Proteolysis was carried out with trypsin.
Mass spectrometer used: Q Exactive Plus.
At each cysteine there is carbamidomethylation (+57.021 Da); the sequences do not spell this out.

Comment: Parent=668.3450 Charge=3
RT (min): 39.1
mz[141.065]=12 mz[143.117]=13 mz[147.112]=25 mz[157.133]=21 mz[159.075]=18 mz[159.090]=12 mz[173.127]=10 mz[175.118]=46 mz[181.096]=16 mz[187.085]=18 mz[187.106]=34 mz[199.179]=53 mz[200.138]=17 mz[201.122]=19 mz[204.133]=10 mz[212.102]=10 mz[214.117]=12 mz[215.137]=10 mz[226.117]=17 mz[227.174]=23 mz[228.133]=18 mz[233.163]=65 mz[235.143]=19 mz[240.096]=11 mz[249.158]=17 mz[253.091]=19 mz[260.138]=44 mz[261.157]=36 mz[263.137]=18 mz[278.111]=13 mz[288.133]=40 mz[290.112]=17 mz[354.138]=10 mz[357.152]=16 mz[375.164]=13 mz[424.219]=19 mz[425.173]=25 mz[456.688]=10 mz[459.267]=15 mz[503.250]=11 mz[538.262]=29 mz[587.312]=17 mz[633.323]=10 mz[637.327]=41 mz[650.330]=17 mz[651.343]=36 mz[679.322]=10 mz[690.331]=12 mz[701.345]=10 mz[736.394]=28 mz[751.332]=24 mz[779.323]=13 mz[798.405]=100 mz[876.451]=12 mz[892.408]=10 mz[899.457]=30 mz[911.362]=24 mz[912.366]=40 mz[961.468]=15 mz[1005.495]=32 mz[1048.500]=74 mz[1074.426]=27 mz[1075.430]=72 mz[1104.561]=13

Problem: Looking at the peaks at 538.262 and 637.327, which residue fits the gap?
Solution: It works out to 99.065, which fits valine (V) (residue mass 99.068).

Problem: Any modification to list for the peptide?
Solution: No modifications to list.

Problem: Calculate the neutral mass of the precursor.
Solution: 2002.013 Da. Working: subtract the proton mass 1.00728 from the m/z, then multiply by 3.

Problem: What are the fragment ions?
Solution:
y1 +K: 147.112
y2 +N: 261.157
y3 +Y: 424.219
y4 +N: 538.262
y5 +V: 637.327
y6 +V: 736.394
y7 +Y: 899.457
b2 +LL: 227.174
b6: 651.343
b8 +PQ: 876.451
b9 +E: 1005.495
b9++: 503.250
b10 +V: 1104.561
a2: 199.179
int(THD): 354.138
int(ATHD): 425.173

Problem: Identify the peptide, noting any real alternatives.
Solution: LLATHDPQEVYVVNYNK (confident)

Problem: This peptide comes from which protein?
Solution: PAS domain-containing protein (PTTT1_LOCUS31303, A0A8J9X6F4), residues 141 to 157.

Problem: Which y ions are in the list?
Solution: y1, y2, y3, y4, y5, y6 and y7.